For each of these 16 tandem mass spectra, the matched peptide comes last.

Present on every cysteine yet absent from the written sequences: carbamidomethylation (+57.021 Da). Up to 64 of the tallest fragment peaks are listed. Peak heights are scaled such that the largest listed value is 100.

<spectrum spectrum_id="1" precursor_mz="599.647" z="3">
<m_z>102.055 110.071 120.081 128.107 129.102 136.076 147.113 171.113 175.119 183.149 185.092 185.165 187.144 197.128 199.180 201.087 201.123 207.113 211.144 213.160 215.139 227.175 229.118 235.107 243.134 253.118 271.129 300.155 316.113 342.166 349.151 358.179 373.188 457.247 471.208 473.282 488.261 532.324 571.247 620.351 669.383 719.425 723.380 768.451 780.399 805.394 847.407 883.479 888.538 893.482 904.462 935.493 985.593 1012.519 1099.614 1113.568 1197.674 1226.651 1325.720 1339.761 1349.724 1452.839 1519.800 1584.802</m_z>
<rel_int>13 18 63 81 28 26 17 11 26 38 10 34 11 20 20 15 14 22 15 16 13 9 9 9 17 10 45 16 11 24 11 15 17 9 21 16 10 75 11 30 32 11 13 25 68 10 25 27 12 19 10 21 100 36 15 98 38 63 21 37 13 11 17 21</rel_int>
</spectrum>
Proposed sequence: SFNVPLM(+15.99)VLGGGGYTIR
Confidence in the match: good, 90%
Formula: C81H129N21O23S; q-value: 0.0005; Precursor neutral mass: 1795.919 Da
Fragment annotation:
m/z 1113.568: b11-H2O
m/z 780.399: y8
m/z 120.081: Imm-F
m/z 136.076: Imm-Y
m/z 175.119: y1
m/z 207.113: a2
m/z 893.482: y9
m/z 473.282: int(LM(+15.99)VL)
m/z 358.179: int(PLM(+15.99))
m/z 1349.724: y13
m/z 723.380: y7
m/z 349.151: b3
m/z 904.462: b8
m/z 805.394: b7
m/z 488.261: y10-NH3(2+)
m/z 457.247: int(VPLM(+15.99))
m/z 235.107: b2

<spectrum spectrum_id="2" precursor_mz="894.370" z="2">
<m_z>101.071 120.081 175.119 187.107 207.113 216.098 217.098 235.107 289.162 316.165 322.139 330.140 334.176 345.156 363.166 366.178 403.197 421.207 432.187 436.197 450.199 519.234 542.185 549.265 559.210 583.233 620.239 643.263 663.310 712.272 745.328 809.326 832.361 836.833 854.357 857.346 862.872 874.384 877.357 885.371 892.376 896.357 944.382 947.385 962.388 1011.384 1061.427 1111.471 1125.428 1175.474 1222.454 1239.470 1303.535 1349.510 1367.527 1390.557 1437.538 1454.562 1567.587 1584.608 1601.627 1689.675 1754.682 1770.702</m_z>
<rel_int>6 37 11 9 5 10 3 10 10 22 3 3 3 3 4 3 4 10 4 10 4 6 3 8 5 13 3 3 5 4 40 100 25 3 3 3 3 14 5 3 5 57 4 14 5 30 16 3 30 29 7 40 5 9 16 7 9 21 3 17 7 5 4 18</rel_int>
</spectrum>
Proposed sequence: VSFSQNNDSPEM(+15.99)M(+15.99)NR
Confidence in the match: firm, 99%
Formula: C70H110N22O29S2; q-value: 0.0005; Protein: Coilin (A0A650DI44); Position in protein: 507-521; Precursor neutral mass: 1786.725 Da
Fragment annotation:
m/z 809.326: y6
m/z 896.357: y7
m/z 1239.470: y10
m/z 745.328: y6-CH4SO
m/z 120.081: Imm-F
m/z 1125.428: y9
m/z 1011.384: y8
m/z 1175.474: y10-CH4SO
m/z 832.361: y7-CH4SO
m/z 316.165: b3-H2O
m/z 1454.562: y12
m/z 1584.608: y13-NH3
m/z 1367.527: y11
m/z 1061.427: y9-CH4SO
m/z 947.385: y8-CH4SO
m/z 583.233: y4
m/z 175.119: y1
m/z 421.207: b4
m/z 436.197: y3
m/z 235.107: int(SF)
m/z 289.162: y2
m/z 216.098: int(SQ)
m/z 1349.510: y11-H2O
m/z 1437.538: y12-NH3
m/z 187.107: b2
m/z 549.265: b5
m/z 1390.557: y12-CH4SO
m/z 1222.454: y10-NH3
m/z 1601.627: y13
m/z 519.234: y4-CH4SO
m/z 101.071: Imm-Q
m/z 663.310: b6
m/z 207.113: int(SF-CO)
m/z 962.388: b9-NH3
m/z 1303.535: y11-CH4SO
m/z 892.376: b8
m/z 403.197: b4-H2O
m/z 450.199: int(SFSQ)
m/z 363.166: int(FSQ)
m/z 712.272: y5
m/z 620.239: y10(2+)
m/z 334.176: b3
m/z 345.156: int(FSQ-H2O)
m/z 322.139: int(SFS)
m/z 330.140: int(SQN)
m/z 885.371: prec-H2O(2+)
m/z 217.098: int(SF-H2O)

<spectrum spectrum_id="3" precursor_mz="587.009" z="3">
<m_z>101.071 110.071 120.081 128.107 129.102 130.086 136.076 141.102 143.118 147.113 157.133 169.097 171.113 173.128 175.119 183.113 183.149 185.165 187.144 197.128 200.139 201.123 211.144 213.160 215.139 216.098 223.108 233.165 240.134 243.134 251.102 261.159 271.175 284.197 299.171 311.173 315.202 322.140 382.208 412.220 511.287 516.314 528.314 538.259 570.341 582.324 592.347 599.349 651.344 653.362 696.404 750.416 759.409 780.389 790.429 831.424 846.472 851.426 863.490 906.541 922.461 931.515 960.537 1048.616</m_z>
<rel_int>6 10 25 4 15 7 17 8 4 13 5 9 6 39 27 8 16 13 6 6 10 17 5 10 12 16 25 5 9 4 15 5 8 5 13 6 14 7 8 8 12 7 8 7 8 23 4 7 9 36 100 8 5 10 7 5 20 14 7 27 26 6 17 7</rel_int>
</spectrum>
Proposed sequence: SIPAATAVAAPIPAAAAPAK
Confidence in the match: good, 90%
Formula: C80H135N21O23; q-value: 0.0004; Protein: Dihydrolipoamide acetyltransferase component of pyruvate dehydrogenase complex (LOC107764742, A0A1S3XFZ4); Position in protein: 213-232; Precursor neutral mass: 1758.005 Da
Fragment annotation:
m/z 696.404: y8
m/z 173.128: a2
m/z 906.541: y10
m/z 582.324: y7-NH3
m/z 201.123: b2
m/z 129.102: y1-H2O
m/z 315.202: y3
m/z 147.113: y1
m/z 511.287: y6-NH3
m/z 200.139: y2-H2O
m/z 240.134: int(PAA)
m/z 528.314: y6
m/z 183.113: b2-H2O
m/z 412.220: int(PAATA)
m/z 382.208: int(PAAAA)
m/z 1048.616: y12
m/z 130.086: y1-NH3
m/z 599.349: y7
m/z 311.173: int(PAAA)

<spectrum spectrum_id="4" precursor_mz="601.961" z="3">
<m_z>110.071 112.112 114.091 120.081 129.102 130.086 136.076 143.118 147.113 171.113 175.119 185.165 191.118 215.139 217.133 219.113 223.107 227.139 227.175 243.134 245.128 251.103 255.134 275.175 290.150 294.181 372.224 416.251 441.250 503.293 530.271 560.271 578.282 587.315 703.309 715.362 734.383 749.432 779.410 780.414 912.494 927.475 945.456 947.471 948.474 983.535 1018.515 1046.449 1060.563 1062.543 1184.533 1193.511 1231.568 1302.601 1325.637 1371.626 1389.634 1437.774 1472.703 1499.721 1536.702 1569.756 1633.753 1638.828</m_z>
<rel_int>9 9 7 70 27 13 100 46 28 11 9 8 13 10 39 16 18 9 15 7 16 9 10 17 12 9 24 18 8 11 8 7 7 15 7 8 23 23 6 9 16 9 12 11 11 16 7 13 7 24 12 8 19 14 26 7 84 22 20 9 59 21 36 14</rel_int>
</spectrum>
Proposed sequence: GLPFSAGKDDIM(+15.99)DFFK
Confidence in the match: firm, 99%
Formula: C83H122N18O25S; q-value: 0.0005; Precursor neutral mass: 1802.861 Da
Fragment annotation:
m/z 1389.634: y12
m/z 120.081: Imm-F
m/z 1536.702: y13
m/z 143.118: a2
m/z 1633.753: y14
m/z 147.113: y1
m/z 129.102: y1-H2O
m/z 1325.637: y12-CH4SO
m/z 1569.756: y14-CH4SO
m/z 1472.703: y13-CH4SO
m/z 1231.568: y10
m/z 1302.601: y11
m/z 130.086: y1-NH3
m/z 1046.449: y8
m/z 171.113: b2
m/z 294.181: y2
m/z 441.250: y3
m/z 703.309: y5
m/z 1371.626: y12-H2O

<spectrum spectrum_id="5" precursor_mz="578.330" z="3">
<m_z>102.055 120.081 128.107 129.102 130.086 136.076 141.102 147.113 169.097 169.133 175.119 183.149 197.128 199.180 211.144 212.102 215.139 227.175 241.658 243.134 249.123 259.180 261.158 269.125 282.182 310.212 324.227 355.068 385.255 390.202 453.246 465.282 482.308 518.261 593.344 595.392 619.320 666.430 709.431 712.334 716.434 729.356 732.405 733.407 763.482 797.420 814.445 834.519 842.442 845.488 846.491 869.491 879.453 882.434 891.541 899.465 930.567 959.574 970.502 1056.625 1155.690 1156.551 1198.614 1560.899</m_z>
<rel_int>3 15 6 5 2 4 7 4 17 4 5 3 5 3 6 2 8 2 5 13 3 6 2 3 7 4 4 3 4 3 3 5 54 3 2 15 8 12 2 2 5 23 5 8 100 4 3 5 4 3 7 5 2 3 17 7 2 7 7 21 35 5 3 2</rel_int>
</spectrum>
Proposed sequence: IEFAGPNIGAPALPPIR
Confidence in the match: firm, 99%
Formula: C81H129N21O21; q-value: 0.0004; Precursor neutral mass: 1731.968 Da
Fragment annotation:
m/z 763.482: y7
m/z 482.308: y4
m/z 729.356: b7
m/z 169.097: int(AP)
m/z 891.541: y9
m/z 120.081: Imm-F
m/z 595.392: y5
m/z 243.134: b2
m/z 666.430: y6
m/z 215.139: a2
m/z 970.502: b10
m/z 282.182: int(PAL)
m/z 899.465: b9
m/z 141.102: int(AP-CO)
m/z 211.144: int(LP)
m/z 834.519: y8
m/z 465.282: y4-NH3
m/z 175.119: y1
m/z 241.658: y4(2+)
m/z 842.442: b8
m/z 385.255: y3
m/z 390.202: b3
m/z 183.149: int(LP-CO)
m/z 453.246: int(PNIGA)
m/z 882.434: b9-NH3
m/z 814.445: a8
m/z 518.261: b5
m/z 269.125: int(GPN)
m/z 102.055: Imm-E
m/z 212.102: int(PN)
m/z 712.334: b7-NH3

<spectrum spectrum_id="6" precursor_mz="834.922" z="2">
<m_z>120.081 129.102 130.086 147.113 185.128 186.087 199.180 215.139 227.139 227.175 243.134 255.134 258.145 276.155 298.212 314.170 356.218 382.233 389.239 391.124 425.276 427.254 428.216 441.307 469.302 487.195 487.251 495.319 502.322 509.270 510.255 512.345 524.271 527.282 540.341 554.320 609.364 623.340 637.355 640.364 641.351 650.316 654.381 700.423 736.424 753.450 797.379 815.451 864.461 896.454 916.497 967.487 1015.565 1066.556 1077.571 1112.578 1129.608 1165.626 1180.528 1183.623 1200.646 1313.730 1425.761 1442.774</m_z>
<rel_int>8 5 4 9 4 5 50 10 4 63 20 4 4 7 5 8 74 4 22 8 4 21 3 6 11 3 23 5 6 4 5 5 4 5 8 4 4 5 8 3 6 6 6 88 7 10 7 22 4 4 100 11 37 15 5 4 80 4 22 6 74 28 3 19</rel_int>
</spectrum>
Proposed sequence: FGGNQVVAVFYPENK
Confidence in the match: good, 85%
Formula: C78H113N19O22; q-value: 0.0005; Precursor neutral mass: 1667.829 Da
Fragment annotation:
m/z 487.251: y4
m/z 1066.556: y9
m/z 967.487: y8
m/z 147.113: y1
m/z 120.081: Imm-F
m/z 797.379: y6
m/z 650.316: y5
m/z 129.102: y1-H2O
m/z 130.086: y1-NH3
m/z 1165.626: y10
m/z 896.454: y7
m/z 487.195: b5-NH3

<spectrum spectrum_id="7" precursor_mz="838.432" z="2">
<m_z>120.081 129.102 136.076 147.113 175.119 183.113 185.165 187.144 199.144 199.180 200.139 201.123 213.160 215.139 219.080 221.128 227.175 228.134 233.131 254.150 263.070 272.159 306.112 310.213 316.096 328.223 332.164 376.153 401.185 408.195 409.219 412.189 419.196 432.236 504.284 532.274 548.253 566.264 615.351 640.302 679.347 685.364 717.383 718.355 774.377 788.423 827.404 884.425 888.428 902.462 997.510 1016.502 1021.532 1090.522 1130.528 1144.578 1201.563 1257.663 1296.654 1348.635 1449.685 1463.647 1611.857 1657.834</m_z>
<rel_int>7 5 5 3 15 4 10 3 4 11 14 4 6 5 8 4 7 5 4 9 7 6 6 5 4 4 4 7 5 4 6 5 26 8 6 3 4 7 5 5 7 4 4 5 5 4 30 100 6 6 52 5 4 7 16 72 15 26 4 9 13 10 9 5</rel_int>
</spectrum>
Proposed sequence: LSAM(+15.99)IFLGPTYYQR
Confidence in the match: firm, 99%
Formula: C78H118N18O21S; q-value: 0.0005; Precursor neutral mass: 1674.849 Da
Fragment annotation:
m/z 884.425: y7
m/z 1144.578: y9
m/z 997.510: y8
m/z 827.404: y6
m/z 1257.663: y10
m/z 419.196: b4
m/z 175.119: y1
m/z 254.150: b3-H2O
m/z 219.080: int(AM(+15.99))
m/z 120.081: Imm-F
m/z 679.347: b6
m/z 306.112: int(SAM(+15.99))
m/z 504.284: a5
m/z 272.159: b3
m/z 615.351: b6-CH4SO
m/z 401.185: b4-H2O
m/z 136.076: Imm-Y
m/z 408.195: int(M(+15.99)IF)
m/z 332.164: int(AM(+15.99)I)
m/z 201.123: b2
m/z 183.113: b2-H2O
m/z 532.274: b5

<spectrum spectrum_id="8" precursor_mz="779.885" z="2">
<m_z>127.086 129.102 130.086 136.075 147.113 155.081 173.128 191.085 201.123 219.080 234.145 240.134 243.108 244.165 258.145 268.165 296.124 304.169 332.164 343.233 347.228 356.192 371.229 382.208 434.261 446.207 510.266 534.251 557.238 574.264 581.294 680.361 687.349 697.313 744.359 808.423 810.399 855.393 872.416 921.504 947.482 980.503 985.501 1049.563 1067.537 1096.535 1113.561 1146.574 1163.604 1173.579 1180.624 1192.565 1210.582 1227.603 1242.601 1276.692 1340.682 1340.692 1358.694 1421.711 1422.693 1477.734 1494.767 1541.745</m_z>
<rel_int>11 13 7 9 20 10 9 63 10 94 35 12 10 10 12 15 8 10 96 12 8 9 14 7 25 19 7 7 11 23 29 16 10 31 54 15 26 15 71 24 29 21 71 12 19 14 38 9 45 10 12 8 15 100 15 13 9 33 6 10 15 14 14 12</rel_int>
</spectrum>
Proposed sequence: M(+15.99)ALNQLQYM(+15.99)SLSK
Confidence in the match: firm, 99%
Formula: C66H111N17O22S2; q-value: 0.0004; Precursor neutral mass: 1557.755 Da
Fragment annotation:
m/z 1227.603: y10
m/z 332.164: b3
m/z 219.080: b2
m/z 872.416: y7
m/z 985.501: y8
m/z 191.085: a2
m/z 744.359: y6
m/z 1163.604: y10-CH4SO
m/z 1113.561: y9
m/z 234.145: y2
m/z 1340.692: y11
m/z 581.294: y5
m/z 434.261: y4
m/z 921.504: y8-CH4SO
m/z 574.264: b5
m/z 147.113: y1
m/z 446.207: b4
m/z 680.361: y6-CH4SO
m/z 268.165: b3-CH4SO
m/z 808.423: y7-CH4SO
m/z 855.393: y7-NH3
m/z 1210.582: y10-NH3
m/z 1096.535: y9-NH3
m/z 129.102: y1-H2O
m/z 1276.692: y11-CH4SO
m/z 1049.563: y9-CH4SO
m/z 557.238: b5-NH3
m/z 687.349: b6
m/z 201.123: int(SL)
m/z 155.081: b2-CH4SO
m/z 243.108: int(NQ)
m/z 304.169: a3
m/z 356.192: int(LNQ)
m/z 173.128: int(SL-CO)
m/z 136.075: Imm-Y
m/z 347.228: y3
m/z 510.266: b5-CH4SO
m/z 130.086: y1-NH3
m/z 382.208: b4-CH4SO

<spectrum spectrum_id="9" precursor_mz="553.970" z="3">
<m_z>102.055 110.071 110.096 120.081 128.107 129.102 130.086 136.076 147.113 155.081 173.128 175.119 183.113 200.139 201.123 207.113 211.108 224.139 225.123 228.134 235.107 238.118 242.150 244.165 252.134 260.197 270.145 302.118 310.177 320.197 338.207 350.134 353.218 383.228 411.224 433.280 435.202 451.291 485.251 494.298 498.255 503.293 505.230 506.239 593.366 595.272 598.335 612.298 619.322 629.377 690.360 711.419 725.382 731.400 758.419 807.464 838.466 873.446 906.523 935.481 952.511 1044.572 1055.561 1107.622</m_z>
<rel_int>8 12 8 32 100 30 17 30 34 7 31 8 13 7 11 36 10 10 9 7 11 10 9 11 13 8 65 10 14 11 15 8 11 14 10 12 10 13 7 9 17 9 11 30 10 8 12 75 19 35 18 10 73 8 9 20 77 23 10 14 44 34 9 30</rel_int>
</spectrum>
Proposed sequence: YAIHLITSAALACQK
Confidence in the match: firm, 99%
Formula: C74H122N20O21S; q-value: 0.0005; Precursor neutral mass: 1658.888 Da
Fragment annotation:
m/z 207.113: a2
m/z 147.113: y1
m/z 129.102: y1-H2O
m/z 506.239: y4
m/z 136.076: Imm-Y
m/z 619.322: y5
m/z 690.360: y6
m/z 130.086: y1-NH3
m/z 598.335: b5
m/z 110.071: Imm-H
m/z 320.197: a3
m/z 235.107: b2
m/z 435.202: y3
m/z 711.419: b6
m/z 485.251: b4

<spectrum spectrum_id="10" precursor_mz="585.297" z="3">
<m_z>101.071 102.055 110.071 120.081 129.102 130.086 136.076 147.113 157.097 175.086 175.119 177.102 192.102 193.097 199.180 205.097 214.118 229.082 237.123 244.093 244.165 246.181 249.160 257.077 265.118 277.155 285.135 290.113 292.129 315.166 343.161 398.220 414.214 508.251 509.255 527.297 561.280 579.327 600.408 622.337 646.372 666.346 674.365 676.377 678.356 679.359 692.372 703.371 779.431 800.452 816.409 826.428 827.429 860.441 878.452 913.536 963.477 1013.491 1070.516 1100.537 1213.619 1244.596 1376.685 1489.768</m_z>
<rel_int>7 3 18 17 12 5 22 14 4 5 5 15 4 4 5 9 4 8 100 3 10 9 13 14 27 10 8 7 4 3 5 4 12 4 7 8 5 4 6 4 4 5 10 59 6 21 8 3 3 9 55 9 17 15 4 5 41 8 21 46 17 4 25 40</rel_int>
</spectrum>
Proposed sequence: TYIYLHFPQESEVK
Confidence in the match: firm, 99%
Formula: C83H120N18O24; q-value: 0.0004; Precursor neutral mass: 1752.869 Da
Fragment annotation:
m/z 237.123: a2
m/z 816.409: y7
m/z 1100.537: y9
m/z 963.477: y8
m/z 1489.768: y12
m/z 265.118: b2
m/z 1376.685: y11
m/z 136.076: Imm-Y
m/z 110.071: Imm-H
m/z 120.081: Imm-F
m/z 1213.619: y10
m/z 147.113: y1
m/z 249.160: int(YI-CO)
m/z 129.102: y1-H2O
m/z 414.214: int(YLH)
m/z 277.155: int(YI)
m/z 246.181: y2
m/z 285.135: int(HF)
m/z 527.297: int(IYLH)
m/z 101.071: Imm-Q
m/z 130.086: y1-NH3
m/z 561.280: int(YLHF)
m/z 398.220: int(LHF)
m/z 102.055: Imm-E

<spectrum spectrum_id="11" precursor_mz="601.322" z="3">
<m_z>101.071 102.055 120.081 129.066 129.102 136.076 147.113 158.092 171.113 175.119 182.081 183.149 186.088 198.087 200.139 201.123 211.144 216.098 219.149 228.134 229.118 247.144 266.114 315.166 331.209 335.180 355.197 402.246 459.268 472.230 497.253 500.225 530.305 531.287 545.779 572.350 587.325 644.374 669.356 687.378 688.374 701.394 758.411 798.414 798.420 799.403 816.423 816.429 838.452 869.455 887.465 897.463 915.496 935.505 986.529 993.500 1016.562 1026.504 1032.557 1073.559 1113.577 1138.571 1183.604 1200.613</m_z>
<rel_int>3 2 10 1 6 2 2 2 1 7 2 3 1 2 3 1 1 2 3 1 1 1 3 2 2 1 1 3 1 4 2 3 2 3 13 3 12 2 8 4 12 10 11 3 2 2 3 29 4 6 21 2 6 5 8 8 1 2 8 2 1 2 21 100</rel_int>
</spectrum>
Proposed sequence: AKDPGTVFVAGATGQAGVR
Confidence in the match: firm, 99%
Formula: C78H128N24O25; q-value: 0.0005; Precursor neutral mass: 1800.944 Da
Fragment annotation:
m/z 816.429: y9
m/z 887.465: y10
m/z 587.325: y6
m/z 688.374: y7
m/z 120.081: Imm-F
m/z 986.529: b10
m/z 669.356: b7
m/z 175.119: y1
m/z 915.496: b9
m/z 869.455: y10-H2O
m/z 816.423: b8
m/z 798.414: b8-H2O
m/z 101.071: Imm-Q
m/z 200.139: b2
m/z 402.246: y4
m/z 798.420: y9-H2O
m/z 315.166: b3
m/z 799.403: b8-NH3
m/z 530.305: y5
m/z 331.209: y3
m/z 158.092: y1-NH3
m/z 335.180: b7(2+)
m/z 355.197: int(PGTV)
m/z 228.134: int(VAG)

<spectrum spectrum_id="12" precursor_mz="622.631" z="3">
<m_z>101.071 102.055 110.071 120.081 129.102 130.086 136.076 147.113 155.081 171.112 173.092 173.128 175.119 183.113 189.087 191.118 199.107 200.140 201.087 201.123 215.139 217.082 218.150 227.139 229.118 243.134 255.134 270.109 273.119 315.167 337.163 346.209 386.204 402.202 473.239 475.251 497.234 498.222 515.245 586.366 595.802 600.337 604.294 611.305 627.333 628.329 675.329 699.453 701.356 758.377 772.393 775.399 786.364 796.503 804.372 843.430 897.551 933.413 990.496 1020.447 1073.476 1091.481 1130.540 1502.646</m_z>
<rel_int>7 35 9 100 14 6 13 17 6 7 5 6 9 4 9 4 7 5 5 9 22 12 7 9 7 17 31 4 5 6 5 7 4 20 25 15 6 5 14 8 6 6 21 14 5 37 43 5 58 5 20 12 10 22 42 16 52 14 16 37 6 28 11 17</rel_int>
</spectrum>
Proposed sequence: LEASNLFASEEAEEQAK
Confidence in the match: firm, 99%
Formula: C79H124N20O32; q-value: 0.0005; Precursor neutral mass: 1864.871 Da
Fragment annotation:
m/z 120.081: Imm-F
m/z 675.329: y6
m/z 804.372: y7
m/z 628.329: b6
m/z 1020.447: y9
m/z 102.055: Imm-E
m/z 1091.481: y10
m/z 215.139: a2
m/z 604.294: y5
m/z 147.113: y1
m/z 243.134: b2
m/z 475.251: y4
m/z 129.102: y1-H2O
m/z 611.305: b6-NH3
m/z 933.413: y8
m/z 515.245: b5
m/z 217.082: int(SE)
m/z 775.399: b7
m/z 786.364: y7-H2O
m/z 201.123: y2-NH3
m/z 189.087: int(SE-CO)
m/z 218.150: y2
m/z 346.209: y3
m/z 101.071: Imm-Q
m/z 600.337: a6
m/z 497.234: b5-H2O
m/z 130.086: y1-NH3
m/z 1073.476: y10-H2O
m/z 315.167: int(SNL)
m/z 201.087: int(EA)
m/z 498.222: b5-NH3
m/z 758.377: b7-NH3
m/z 200.140: y2-H2O
m/z 173.092: int(EA-CO)
m/z 273.119: int(ASN)
m/z 386.204: int(ASNL)

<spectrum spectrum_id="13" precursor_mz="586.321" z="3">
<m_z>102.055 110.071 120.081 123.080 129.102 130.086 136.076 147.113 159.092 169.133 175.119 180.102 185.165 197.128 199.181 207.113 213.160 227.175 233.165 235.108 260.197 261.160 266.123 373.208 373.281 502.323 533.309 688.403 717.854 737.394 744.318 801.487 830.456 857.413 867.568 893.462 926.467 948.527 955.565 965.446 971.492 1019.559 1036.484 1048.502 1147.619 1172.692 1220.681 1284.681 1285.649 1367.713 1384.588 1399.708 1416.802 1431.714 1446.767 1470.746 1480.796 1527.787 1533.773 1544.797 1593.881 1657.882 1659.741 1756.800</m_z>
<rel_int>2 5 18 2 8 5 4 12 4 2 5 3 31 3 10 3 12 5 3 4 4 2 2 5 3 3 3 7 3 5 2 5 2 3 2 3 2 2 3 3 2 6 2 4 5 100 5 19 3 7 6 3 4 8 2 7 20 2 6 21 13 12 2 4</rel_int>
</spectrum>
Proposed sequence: VLLM(+15.99)HQAM(+15.99)IWELIK
Confidence in the match: firm, 99%
Formula: C81H133N19O20S2; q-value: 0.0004; Precursor neutral mass: 1755.941 Da
Fragment annotation:
m/z 185.165: a2
m/z 1544.797: y12
m/z 1480.796: y12-CH4SO
m/z 1284.681: y10
m/z 1593.881: y13-CH4SO
m/z 147.113: y1
m/z 1657.882: y13
m/z 213.160: b2
m/z 129.102: y1-H2O
m/z 1431.714: y11
m/z 688.403: y5
m/z 1367.713: y11-CH4SO
m/z 1019.559: y8
m/z 130.086: y1-NH3
m/z 1147.619: y9
m/z 1220.681: y10-CH4SO
m/z 801.487: y6
m/z 110.071: Imm-H
m/z 260.197: y2
m/z 159.092: Imm-W
m/z 373.281: y3
m/z 955.565: y8-CH4SO
m/z 502.323: y4
m/z 102.055: Imm-E
m/z 948.527: y7

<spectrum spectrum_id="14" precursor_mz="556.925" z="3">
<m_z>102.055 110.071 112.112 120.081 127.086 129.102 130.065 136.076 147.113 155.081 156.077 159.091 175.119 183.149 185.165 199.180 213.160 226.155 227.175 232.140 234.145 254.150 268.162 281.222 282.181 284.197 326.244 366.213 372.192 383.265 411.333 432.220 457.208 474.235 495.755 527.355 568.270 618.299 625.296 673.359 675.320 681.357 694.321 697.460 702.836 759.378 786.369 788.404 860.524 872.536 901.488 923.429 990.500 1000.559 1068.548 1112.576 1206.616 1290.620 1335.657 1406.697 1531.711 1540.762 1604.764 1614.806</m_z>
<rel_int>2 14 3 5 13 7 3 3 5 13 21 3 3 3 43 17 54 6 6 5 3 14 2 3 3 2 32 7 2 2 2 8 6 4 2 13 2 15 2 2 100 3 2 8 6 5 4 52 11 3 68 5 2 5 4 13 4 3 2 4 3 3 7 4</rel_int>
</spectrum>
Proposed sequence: M(+15.99)DAEGLLHYIM(+15.99)ESK
Confidence in the match: good, 90%
Formula: C71H113N17O25S2; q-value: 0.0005; Precursor neutral mass: 1667.753 Da
Fragment annotation:
m/z 110.071: Imm-H
m/z 129.102: y1-H2O
m/z 923.429: y7
m/z 147.113: y1
m/z 1206.616: y10
m/z 1406.697: y12
m/z 786.369: y6
m/z 234.145: y2
m/z 136.076: Imm-Y
m/z 1335.657: y11
m/z 102.055: Imm-E

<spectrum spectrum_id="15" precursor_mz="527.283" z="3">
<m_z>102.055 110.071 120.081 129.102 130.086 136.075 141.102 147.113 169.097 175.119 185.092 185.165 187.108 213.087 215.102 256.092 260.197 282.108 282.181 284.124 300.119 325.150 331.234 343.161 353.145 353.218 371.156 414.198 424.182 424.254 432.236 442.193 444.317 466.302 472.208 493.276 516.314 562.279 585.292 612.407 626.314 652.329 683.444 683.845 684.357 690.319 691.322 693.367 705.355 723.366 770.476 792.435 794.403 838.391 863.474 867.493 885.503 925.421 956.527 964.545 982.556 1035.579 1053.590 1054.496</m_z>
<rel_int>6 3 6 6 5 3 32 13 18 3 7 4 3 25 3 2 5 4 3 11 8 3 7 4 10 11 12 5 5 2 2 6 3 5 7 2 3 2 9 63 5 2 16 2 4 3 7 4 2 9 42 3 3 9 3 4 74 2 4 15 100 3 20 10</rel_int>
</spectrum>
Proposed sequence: YYPLGVTPTEAQIK
Confidence in the match: good, 90%
Formula: C74H114N16O22; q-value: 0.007; Precursor neutral mass: 1578.827 Da
Fragment annotation:
m/z 147.113: y1
m/z 129.102: y1-H2O
m/z 102.055: Imm-E
m/z 260.197: y2
m/z 130.086: y1-NH3
m/z 424.182: b3
m/z 693.367: b6
m/z 794.403: b7
m/z 136.075: Imm-Y

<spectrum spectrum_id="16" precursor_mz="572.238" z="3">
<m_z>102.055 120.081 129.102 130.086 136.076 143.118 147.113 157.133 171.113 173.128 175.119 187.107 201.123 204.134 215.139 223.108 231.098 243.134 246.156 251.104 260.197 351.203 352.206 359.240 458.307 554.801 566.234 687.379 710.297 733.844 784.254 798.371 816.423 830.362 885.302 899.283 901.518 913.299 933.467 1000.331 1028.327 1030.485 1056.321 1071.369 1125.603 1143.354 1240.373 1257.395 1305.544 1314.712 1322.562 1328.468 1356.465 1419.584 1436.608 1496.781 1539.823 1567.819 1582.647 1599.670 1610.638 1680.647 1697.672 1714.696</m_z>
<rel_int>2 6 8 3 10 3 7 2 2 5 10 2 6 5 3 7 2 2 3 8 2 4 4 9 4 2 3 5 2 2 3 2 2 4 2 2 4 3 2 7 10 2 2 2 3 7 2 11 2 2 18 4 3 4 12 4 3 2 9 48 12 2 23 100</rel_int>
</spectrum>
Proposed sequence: DYYGCRRCCYNK
Confidence in the match: good, 85%
Formula: C70H103N23O22S3; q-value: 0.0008; Protein: Glycine-rich protein-like (LOC104212237, A0A1U7VBS9); Position in protein: 111-122; Precursor neutral mass: 1713.692 Da
Fragment annotation:
m/z 1714.696: prec
m/z 1599.670: y11
m/z 1436.608: y10
m/z 136.076: Imm-Y
m/z 1582.647: y11-NH3
m/z 129.102: y1-H2O
m/z 251.104: a2
m/z 147.113: y1
m/z 1419.584: y10-NH3
m/z 566.234: b8(2+)
m/z 130.086: y1-NH3
m/z 710.297: y10-NH3(2+)

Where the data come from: Sample from Nicotiana benthamiana. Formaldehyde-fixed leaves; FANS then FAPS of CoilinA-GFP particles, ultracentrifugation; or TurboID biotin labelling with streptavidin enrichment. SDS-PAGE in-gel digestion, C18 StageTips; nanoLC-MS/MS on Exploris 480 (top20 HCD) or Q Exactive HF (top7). Peptides were produced with trypsin as the protease. Charge deconvolution was applied to those fragments whose charge was readable.